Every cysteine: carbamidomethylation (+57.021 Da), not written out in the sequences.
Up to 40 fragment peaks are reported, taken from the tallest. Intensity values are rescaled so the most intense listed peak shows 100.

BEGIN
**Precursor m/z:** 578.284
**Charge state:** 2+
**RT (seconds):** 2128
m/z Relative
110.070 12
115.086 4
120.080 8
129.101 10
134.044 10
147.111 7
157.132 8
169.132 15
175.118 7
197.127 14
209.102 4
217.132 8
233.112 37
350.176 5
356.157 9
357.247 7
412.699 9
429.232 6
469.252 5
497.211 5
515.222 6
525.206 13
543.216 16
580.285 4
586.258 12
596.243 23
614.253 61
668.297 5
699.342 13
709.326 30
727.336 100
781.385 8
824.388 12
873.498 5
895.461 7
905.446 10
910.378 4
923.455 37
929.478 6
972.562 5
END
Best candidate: EEFHALPVVD
Estimated confidence: high
Could also be: none found
Modified residues: none
Elemental formula: C53H78N12O17
Intensity explained: 81%
Backbone bonds with an ion: 6 of 9
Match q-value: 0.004
Protein: CBS domain containing protein (Fjoh_1068, A5FL09)
Precursor neutral mass: 1154.553 Da
Residues whose order the peaks leave open: E1-H4
Marked peaks: 134.04 (y1), 233.11 (y2), 429.23 (y4), 543.22 (b4), 614.25 (b5), 727.34 (b6), 824.39 (b7), 412.70 (b7++), 923.46 (b8), 525.21 (b4-H2O), 596.24 (b5-H2O), 709.33 (b6-H2O), 905.45 (b8-H2O), 515.22 (a4), 586.26 (a5), 699.34 (a6), 895.46 (a8), 169.13 (internal PV-CO), 197.13 (internal PV), 209.10 (internal HA), 469.25 (internal FHAL), 110.07 (imm H), 120.08 (imm F)

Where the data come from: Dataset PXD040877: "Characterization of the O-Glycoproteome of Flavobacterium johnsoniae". Organism: Flavobacterium johnsoniae UW101. The sample: strain: UW101; material: soluble fraction; extract: SDS-PAGE gel bands, trypsin digest. Protease for the digest: trypsin. Data acquired on Orbitrap Fusion Lumos.